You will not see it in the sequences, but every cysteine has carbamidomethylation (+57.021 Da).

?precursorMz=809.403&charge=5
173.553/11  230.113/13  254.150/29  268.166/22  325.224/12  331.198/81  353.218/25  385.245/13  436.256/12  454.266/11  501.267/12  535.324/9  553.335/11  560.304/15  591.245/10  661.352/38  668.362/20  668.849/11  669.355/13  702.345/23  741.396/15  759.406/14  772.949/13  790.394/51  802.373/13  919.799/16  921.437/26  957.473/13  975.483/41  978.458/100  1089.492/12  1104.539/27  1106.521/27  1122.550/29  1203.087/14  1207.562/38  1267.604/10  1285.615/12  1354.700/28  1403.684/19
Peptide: ATLVCTITDFYPGVVTVDWKVDGTPVTQGMETTQPSK via the M+1 peak
Estimated confidence: 90%
Chemical formula: C179H281N43O59S2
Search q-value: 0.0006
Observed mass: 4041.979 Da (M+1 peak)
Labelled peaks: {"331.198": "y3+", "560.304": "y5+", "661.352": "y6+", "790.394": "y7+", "921.437": "y8+", "978.458": "y9+", "1106.521": "y10+", "1207.562": "y11+", "1403.684": "y13+", "702.345": "y13++", "1203.087": "y22++", "919.799": "y26+++", "385.245": "b4+", "759.406": "b7+", "975.483": "b9+", "1122.550": "b10+", "1285.615": "b11+", "1089.492": "y10-NH3+", "268.166": "b3-H2O+", "741.396": "b7-H2O+", "957.473": "b9-H2O+", "1104.539": "b10-H2O+", "1267.604": "b11-H2O+", "230.113": "internal TQ", "254.150": "internal PGV", "353.218": "internal PGVV", "454.266": "internal PGVVT", "553.335": "internal PGVVTV"}

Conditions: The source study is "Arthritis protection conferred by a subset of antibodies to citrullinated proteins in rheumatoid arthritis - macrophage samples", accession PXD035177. Species: Mus musculus. The sample was digested using trypsin. Mass spectrometer: Orbitrap Fusion Lumos. Fragmentation method: HCD.